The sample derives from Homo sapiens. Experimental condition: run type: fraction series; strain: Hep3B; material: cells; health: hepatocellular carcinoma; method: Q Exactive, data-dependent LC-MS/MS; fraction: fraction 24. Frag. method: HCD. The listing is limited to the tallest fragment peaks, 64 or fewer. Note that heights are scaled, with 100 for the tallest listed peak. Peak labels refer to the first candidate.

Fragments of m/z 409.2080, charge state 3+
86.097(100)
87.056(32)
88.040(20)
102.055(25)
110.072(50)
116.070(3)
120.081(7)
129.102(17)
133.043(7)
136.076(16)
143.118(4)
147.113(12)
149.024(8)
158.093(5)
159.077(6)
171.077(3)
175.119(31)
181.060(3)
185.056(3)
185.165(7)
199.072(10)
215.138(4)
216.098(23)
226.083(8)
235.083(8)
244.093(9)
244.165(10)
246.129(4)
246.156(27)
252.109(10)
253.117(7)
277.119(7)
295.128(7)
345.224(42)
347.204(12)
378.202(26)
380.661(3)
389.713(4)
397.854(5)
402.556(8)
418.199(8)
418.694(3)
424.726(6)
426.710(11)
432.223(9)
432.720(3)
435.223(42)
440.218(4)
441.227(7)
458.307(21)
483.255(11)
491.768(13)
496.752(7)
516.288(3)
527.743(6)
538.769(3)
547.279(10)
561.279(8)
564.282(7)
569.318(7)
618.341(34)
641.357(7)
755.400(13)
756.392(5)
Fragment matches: 86.097 = imm. L/I, 87.056 = a1, 102.055 = imm. E, 110.072 = imm. H, 133.043 = imm. C(cam), 158.093 = y1-NH3, 175.119 = y1, 216.098 = a2, 226.083 = b2-H2O, 244.093 = b2, 246.156 = y2, 252.109 = int NH, 345.224 = y3, 378.202 = y6++, 426.710 = y7-NH3++, 435.223 = y7++, 458.307 = y4, 483.255 = y8-NH3++, 491.768 = y8++, 547.279 = y9-H2O++, 618.341 = y5, 755.400 = y6
Possible sequences:
1. NELNHC[+57.0215]IVAR - 0.99
Calculated mass: 1224.6033 Da
Precursor mass error: -1.0 ppm
Matched intensity: 65%
Cleavages seen: 8 of 9
Source protein: Peripheral plasma membrane protein CASK (CASK, O14936)
Species: Homo sapiens
Measured neutral mass: 1224.602 Da